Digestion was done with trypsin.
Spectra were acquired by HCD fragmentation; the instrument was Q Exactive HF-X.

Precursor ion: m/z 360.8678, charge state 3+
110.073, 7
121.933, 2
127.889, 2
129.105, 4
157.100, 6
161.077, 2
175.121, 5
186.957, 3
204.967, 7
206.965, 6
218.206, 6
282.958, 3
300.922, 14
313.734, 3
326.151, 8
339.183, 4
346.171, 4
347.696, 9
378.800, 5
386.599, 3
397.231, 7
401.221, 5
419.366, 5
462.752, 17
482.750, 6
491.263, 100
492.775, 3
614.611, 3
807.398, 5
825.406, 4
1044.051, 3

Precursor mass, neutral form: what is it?
It is 1079.582 Da, since (m/z − 1.00728) × 3 gives that value.

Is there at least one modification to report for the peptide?
Nope.

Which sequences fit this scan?
VGMVHRPER
Confidence: 99%

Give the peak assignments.
- y8++, 491.263
- y7++, 462.752
- y5++, 347.696
- immonium H, 110.073
- y6++, 397.231
- b2+, 157.100
- y8-NH3++, 482.750
- y3+, 401.221
- y1+, 175.121
- a2+, 129.105
- y5-NH3++, 339.183